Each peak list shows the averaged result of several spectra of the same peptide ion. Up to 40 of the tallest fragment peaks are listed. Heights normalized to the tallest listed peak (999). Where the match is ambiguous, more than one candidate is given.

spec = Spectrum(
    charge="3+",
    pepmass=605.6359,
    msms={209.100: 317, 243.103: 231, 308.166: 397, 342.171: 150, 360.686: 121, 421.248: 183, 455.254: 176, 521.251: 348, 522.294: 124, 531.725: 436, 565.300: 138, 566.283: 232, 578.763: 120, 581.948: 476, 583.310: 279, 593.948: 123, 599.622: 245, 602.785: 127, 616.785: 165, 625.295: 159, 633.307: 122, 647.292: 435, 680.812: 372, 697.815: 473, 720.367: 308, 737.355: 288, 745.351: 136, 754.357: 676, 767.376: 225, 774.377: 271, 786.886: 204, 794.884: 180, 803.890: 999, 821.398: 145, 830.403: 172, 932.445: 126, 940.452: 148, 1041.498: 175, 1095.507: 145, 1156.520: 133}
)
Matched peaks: {"803.89": "y14^2", "754.36": "y13^2", "581.95": "y15^3", "697.82": "y12^2", "647.29": "y11^2", "308.17": "b3", "680.81": "b12^2", "521.25": "y9^2", "209.10": "b2", "720.37": "y6", "737.36": "b13^2", "583.31": "y5", "774.38": "b7", "599.62": "prec-H2O^3", "566.28": "y5-NH3", "243.10": "y2", "786.89": "b14^2", "421.25": "b4", "794.88": "y14-H2O^2", "455.25": "y4", "1041.50": "y9", "830.40": "b15^2", "616.79": "b11^2", "342.17": "y3", "940.45": "y8", "821.40": "b15-H2O^2", "1095.51": "b10", "565.30": "y5-H2O", "745.35": "y13-H2O^2", "1156.52": "y10", "932.45": "b9", "522.29": "b5", "360.69": "y6^2", "578.76": "y10^2"}
Matches: {"AHVLTHDTGYHQLVSH": "high"}
Mods: none | Chemical formula: C80H119N25O24 | Monoisotopic mass: 1813.8860 Da

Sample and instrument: The sample originates from Zea mays. Fragmentation mode: CID.